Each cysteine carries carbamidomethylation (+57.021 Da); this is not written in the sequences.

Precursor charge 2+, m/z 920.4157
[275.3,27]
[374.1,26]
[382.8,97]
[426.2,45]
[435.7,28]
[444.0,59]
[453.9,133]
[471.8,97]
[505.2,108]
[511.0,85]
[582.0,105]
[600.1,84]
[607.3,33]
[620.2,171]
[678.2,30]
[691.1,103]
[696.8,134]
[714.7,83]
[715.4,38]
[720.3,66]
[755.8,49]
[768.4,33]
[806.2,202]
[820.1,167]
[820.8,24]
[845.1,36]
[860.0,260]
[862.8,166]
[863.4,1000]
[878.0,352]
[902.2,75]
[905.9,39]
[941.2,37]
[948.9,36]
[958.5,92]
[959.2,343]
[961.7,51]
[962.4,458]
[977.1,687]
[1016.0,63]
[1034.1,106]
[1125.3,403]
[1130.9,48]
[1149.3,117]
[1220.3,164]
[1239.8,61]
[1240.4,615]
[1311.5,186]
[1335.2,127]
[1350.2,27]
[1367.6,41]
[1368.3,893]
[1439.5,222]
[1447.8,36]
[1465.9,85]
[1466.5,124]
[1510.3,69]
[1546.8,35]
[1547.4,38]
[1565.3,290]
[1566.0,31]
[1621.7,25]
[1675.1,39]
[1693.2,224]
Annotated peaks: y3 at 374.1, y4 at 505.2, y5 at 620.2, y6 at 691.1, y7 at 806.2, y8 at 863.4, y9 at 962.4, y10 at 1125.3, y11 at 1240.4, y12 at 1311.5, y13 at 1368.3, y14 at 1439.5, y14++ at 720.3, y15 at 1510.3, y15++ at 755.8, y16++ at 820.1, b5 at 471.8, b7 at 600.1, b9 at 878.0, b10 at 977.1, b11 at 1034.1, b12 at 1149.3, b13 at 1220.3, b14 at 1335.2, b15 at 1466.5, b16 at 1565.3, y8-H2O at 845.1, y16-H2O at 1621.7, b5-H2O at 453.9, b6-H2O at 511.0, b7-H2O at 582.0, b10-H2O at 959.2, b16-H2O at 1547.4, a5 at 444.0
Rank 1: EAEAAGADYVGDADMVQK
Assignment confidence: 0.99
Other candidates: none in contention
PTMs: none | Chemical formula: C76H118N20O31S | Precursor mass error: +9.6 ppm | Bonds covered: 15 of 17 | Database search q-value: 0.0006 | Protein match: Large ribosomal subunit protein uL1 (rplA, A0A2T5IJB3) | Residues: 86-103 | Protein's organism: Trichococcus patagoniensis | Measured neutral mass: 1838.817 Da

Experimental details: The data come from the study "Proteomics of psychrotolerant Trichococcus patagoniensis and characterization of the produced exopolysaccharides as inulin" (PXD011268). The sample is from Trichococcus patagoniensis. Recorded for this sample: strain: DSM 18806T; material: cells; treatment: growth at 30 °C; extract: French press lysate, in-gel tryptic digest; fraction: gel slice c. The proteins had been digested by trypsin. Acquisition details: instrument LTQ Orbitrap, fragmentation CID. The fragment scans are low resolution (about ±0.5 m/z).